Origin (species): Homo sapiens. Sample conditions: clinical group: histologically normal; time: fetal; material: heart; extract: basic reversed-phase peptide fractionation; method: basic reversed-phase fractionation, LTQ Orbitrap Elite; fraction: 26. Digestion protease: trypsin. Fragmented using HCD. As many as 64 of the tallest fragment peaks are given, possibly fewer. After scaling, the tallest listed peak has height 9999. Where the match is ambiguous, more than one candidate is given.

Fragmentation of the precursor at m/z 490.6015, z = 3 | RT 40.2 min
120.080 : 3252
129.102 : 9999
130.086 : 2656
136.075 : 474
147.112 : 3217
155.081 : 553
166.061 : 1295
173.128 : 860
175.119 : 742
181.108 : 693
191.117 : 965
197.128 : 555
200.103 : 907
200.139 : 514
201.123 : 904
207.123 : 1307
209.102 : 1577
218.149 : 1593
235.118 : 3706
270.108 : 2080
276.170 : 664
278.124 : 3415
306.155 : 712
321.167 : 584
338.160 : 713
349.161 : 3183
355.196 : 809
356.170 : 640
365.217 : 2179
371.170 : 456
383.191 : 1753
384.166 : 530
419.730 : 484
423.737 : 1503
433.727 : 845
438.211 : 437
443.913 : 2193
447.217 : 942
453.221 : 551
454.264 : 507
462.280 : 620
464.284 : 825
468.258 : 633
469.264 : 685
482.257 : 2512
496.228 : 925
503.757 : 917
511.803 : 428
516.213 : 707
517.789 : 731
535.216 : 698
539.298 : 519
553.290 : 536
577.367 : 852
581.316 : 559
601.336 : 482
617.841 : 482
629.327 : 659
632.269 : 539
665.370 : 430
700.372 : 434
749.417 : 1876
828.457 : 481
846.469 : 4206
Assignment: [Carbamyl]-PHAFKPGDLVFAK - confident, 99%
Modified residues: carbamylation on the N-terminus | Theoretical neutral mass: 1468.7827 Da | Mass error: -0.0 ppm | Matched intensity: 71% | Backbone bonds with an ion: 11 of 12 | Protein's organism: Homo sapiens | Observed mass: 1468.783 Da
Fragment ions: 147.11 is y1, 218.15 is y2, 365.22 is y3, 464.28 is y4, 577.37 is y5, 749.42 is y7, 846.47 is y8, 423.74 is y8++, 665.37 is y12++, 443.91 is y12+++, 278.12 is b2, 349.16 is b3, 496.23 is b4, 447.22 is b8++, 503.76 is b9++, 553.29 is b10++, 129.10 is y1-H2O, 130.09 is y1-NH3, 200.14 is y2-H2O, 201.12 is y2-NH3, 828.46 is y8-H2O, 438.21 is b8-H2O++, 321.17 is a3, 155.08 is internal-PG, 181.11 is internal-HA-CO, 209.10 is internal-HA, 270.11 is internal-PGD, 276.17 is internal-FK, 356.17 is internal-HAF, 383.19 is internal-PGDL, 482.26 is internal-PGDLV, 629.33 is internal-PGDLVF, 120.08 is F immonium